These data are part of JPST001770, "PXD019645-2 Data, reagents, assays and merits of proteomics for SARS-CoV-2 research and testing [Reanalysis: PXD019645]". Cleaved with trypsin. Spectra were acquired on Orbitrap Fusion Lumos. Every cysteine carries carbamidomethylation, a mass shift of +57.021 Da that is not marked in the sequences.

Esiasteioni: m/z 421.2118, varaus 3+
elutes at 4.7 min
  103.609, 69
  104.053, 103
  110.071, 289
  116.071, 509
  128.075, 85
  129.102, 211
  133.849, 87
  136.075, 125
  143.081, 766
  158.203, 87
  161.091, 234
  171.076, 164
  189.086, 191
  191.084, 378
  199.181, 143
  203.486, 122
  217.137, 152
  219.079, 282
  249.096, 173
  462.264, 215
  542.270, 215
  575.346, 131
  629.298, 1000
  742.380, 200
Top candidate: STSMLISSGHNK [probable]
Elemental formula: C51H88N16O19S | Calculated monoisotopic mass: 1260.6132 Da | Precursor mass error: +0.3 ppm | Bonds covered: 4 of 11 | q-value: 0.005 | Order taken from the database: S1-T2, S3-L5, S8-K12
Assignments:
104.053 immonium M
110.071 immonium H
129.102 y1-H2O+
161.091 a2+
171.076 b2-H2O+
189.086 b2+
191.084 internal SM-CO
219.079 internal SM
542.270 y5+
629.298 y6+
742.380 y7+